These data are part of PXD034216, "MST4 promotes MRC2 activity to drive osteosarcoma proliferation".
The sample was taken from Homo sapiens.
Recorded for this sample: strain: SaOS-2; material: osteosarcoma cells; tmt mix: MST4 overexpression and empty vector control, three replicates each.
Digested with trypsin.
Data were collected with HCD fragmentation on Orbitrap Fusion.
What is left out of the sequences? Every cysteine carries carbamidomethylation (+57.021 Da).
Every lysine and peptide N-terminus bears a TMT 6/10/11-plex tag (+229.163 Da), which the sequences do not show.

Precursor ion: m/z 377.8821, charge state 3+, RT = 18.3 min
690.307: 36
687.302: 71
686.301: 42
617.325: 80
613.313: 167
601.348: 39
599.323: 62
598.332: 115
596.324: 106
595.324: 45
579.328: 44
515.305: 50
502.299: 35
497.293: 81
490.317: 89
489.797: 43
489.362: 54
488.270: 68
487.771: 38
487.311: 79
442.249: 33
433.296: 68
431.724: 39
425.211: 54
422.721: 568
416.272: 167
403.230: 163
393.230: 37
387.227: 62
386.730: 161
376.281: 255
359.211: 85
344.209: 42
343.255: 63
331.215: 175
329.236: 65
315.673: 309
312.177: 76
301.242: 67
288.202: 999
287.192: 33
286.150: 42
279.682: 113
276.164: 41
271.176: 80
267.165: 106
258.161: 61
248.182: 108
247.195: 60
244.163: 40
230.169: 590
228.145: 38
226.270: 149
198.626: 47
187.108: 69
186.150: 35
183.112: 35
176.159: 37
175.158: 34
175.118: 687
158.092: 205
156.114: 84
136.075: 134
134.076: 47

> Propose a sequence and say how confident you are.
ERDVDLR
Conf.: 99%

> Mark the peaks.
y1-NH3 158.09, y1 175.12, tag ion 230.17, b2^2 258.16, y2-NH3 271.18, y2 288.20, b3^2 315.67, a1 331.22, b1 359.21, y3 403.23, b5^2 422.72, a2 487.31, y4 502.30, b2 515.31, y5-H2O 599.32, b3-NH3 613.31, y5 617.33

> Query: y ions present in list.
y1, y2, y3, y4 and y5.

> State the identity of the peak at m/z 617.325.
The peak at m/z 617.325 is assigned to y5, which represents the last 5 residues (DVDLR), charge 1+.

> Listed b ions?
b1, b2, b3 and b5.